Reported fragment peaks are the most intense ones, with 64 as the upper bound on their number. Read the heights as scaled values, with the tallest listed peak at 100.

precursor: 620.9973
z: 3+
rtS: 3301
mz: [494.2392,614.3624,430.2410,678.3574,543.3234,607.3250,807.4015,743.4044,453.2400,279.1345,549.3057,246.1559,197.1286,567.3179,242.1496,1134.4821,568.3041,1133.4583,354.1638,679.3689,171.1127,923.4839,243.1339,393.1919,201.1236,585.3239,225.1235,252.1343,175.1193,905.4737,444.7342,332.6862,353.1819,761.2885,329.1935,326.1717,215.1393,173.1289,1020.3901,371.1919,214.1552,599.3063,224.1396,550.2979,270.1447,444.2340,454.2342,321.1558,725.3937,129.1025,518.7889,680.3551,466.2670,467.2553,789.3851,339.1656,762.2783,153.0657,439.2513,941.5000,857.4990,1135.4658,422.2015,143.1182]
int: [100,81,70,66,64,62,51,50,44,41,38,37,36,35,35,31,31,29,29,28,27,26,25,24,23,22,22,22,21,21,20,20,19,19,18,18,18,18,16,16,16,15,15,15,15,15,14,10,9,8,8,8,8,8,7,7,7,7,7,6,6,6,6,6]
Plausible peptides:
1) QLEITPATSLEALTM[+15.9949]AR | secure, 99%
Modifications: oxidation on M15 | Molecular formula: C79H137N21O28S | Precursor error: +2.0 ppm | Protein: Ribokinase (RBKS, Q9H477) | Neutral mass: 1859.970 Da | Residues whose order the peaks leave open: Q1-L2, I4-T5, P6-S9
Fragment annotation:
internal-SL-CO: 173.1289
y1: 175.1193
internal-IT-H2O: 197.1286
internal-SL: 201.1236
a2: 214.1552
internal-IT: 215.1393
b2-H2O: 224.1396
b2-NH3: 225.1235
b2: 242.1496
internal-LE: 243.1339
y2: 246.1559
internal-TPA-H2O: 252.1343
internal-TPA: 270.1447
y3-CH4SO: 329.1935
b3-H2O: 353.1819
b3-NH3: 354.1638
b3: 371.1919
y3: 393.1919
y4-CH4SO: 430.2410
b4-H2O: 466.2670
y4: 494.2392
y5-CH4SO: 543.3234
b5-H2O: 567.3179
b5: 585.3239
internal-PATSLE: 599.3063
y5: 607.3250
y6-CH4SO: 614.3624
y6: 678.3574
y13-H2O²⁺: 680.3551
y7-CH4SO: 743.4044
y7-H2O: 789.3851
y7: 807.4015
b9-H2O: 923.4839
b9: 941.5000

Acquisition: Sample: Homo sapiens. Fragmentation type: HCD.